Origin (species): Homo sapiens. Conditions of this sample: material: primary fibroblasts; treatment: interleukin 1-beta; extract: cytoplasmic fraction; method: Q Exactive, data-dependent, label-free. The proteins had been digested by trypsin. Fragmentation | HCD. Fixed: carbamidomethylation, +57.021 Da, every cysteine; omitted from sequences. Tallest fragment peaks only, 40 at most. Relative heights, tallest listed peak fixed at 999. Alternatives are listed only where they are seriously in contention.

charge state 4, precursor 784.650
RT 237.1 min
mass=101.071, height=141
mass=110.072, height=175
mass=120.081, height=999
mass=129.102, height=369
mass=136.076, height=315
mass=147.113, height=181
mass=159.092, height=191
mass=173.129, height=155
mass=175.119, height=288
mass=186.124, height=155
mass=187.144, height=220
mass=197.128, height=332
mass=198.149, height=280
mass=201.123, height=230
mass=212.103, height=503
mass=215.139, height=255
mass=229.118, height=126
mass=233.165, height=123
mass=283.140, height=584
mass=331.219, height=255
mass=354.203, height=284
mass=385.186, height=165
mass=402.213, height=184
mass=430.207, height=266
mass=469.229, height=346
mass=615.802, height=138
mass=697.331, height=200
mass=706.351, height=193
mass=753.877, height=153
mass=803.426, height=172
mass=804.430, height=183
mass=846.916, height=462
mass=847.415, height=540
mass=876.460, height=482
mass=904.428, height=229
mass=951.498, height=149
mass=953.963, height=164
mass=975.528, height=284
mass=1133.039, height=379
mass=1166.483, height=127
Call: ITIPNAFIGSDVVDWLYHNVEGFTDRR with an M+1 precursor
How sure: 0.90
Mods: none
Formula: C143H212N38O42
Intensity explained: 64%
Backbone bonds with an ion: 10 of 26
Protein's organism: Homo sapiens
Measured neutral mass: 3134.571 Da (M+1 peak)
Residues the ladder does not order: I1-T2, I3-I8, G9-V12, H18-D25
Annotation:
  120.081 immonium F
  283.140 int PNA
  847.415 y13(2+)+i
  212.103 int PN
  846.916 y13(2+)
  1133.039 y19(2+)
  197.128 b2-H2O
  136.076 immonium Y
  175.119 y1
  430.207 int PNAF
  215.139 b2
  331.219 y2
  201.123 int VE-CO
  904.428 y14(2+)
  187.144 a2
  697.331 y11(2+)
  159.092 immonium W
  110.072 immonium H
  953.963 y15(2+)
  753.877 y12(2+)
  615.802 y10(2+)
  229.118 int VE